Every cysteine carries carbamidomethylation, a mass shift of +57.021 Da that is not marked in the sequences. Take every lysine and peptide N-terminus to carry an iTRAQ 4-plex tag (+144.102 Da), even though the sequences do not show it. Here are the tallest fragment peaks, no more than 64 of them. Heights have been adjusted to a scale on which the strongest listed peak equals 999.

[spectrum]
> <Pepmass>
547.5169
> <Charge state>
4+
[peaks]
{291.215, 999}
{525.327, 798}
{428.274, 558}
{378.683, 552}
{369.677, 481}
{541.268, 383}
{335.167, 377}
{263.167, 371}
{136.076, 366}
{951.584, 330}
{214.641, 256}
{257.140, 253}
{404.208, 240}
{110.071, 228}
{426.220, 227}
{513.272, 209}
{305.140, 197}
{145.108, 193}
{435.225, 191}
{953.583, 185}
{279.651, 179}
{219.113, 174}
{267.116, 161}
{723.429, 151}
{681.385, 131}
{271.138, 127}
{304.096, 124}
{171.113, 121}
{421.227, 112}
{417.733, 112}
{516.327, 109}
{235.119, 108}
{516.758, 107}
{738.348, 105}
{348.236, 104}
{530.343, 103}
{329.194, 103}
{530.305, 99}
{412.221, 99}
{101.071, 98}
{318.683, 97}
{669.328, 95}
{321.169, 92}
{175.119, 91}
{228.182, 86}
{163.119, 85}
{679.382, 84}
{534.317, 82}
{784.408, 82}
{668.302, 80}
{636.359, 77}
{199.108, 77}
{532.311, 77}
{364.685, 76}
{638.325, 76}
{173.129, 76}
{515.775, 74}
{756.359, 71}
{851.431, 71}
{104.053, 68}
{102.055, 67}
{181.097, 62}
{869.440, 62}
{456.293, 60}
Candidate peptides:
- CVHQSLYMGDEPTPHK [99%]
Modified residues: only the fixed ones
Formula: C89[13C]6H147N25[15N]2O28S2
Error: -4.9 ppm
Backbone bonds with an ion: 12 of 15
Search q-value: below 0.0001
Organism: Mus musculus
Peak labels:
291.215: y1
428.274: y2
214.641: y2++
525.327: y3
263.167: y3++
723.429: y5
305.140: b1
404.208: b2
541.268: b3
271.138: b3++
669.328: b4
335.167: b4++
756.359: b5
378.683: b5++
869.440: b6
435.225: b6++
516.758: b7++
668.302: b10++
417.733: y6-H2O++
738.348: b5-H2O
369.677: b5-H2O++
851.431: b6-H2O
426.220: b6-H2O++
513.272: a3
171.113: PT-CO internal
181.097: PT-H2O internal
199.108: PT internal
235.119: PH internal
304.096: MGD internal
101.071: imm(Q)
102.055: imm(E)
104.053: imm(M)
110.071: imm(H)
136.076: imm(Y)
145.108: whole tag

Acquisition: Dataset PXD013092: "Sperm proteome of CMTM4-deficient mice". Sample origin: Mus musculus. Sample details: material: sperm; itraq mix: Cmtm4 knockout and wild type. Proteins were cut into peptides with trypsin. Spectra were acquired on Q Exactive.